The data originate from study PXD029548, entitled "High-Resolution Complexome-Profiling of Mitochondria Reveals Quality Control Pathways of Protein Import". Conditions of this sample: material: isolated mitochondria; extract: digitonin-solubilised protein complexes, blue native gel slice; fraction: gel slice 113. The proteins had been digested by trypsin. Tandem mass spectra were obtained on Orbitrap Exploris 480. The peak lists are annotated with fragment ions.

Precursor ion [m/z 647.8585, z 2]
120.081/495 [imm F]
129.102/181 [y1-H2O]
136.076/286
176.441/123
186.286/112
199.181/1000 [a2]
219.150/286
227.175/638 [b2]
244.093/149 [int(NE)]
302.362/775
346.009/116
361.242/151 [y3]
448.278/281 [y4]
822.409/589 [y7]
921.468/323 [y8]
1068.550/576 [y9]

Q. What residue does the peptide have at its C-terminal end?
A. K, lysine.

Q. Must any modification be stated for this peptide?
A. The answer is no.

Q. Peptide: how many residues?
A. Its length is 11 residues.

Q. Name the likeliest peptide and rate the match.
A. ILFVNEMSTLK
Chance of being right: 0.99

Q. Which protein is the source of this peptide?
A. Glycine dehydrogenase (decarboxylating), mitochondrial (GCV2, P49095), residues 870 to 880.

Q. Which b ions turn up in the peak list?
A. b2.